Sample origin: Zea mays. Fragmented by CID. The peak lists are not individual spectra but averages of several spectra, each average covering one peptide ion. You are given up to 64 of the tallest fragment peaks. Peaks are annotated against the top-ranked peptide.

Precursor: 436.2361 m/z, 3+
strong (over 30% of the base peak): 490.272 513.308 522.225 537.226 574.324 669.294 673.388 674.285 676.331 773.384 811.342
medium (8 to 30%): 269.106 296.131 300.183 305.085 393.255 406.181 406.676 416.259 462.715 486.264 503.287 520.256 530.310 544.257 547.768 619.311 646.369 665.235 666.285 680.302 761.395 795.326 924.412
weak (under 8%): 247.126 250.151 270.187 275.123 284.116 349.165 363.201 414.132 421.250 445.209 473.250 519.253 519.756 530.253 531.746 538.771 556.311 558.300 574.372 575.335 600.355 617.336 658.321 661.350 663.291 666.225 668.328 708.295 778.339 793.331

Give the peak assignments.
y3 349.17
y4 406.18
y8++ 462.72
y9++ 519.25
y5 537.23
y10-H2O++ 538.77
y10++ 547.77
y6 674.29
y7-H2O 793.33
y7 811.34
y8 924.41

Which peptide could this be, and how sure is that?
LVGLLHHMGSDK
P(correct): 99%
Other contenders: -

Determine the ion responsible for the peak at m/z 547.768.
m/z 547.768 = y10++; the last 10 residues (GLLHHMGSDK), charge 2+.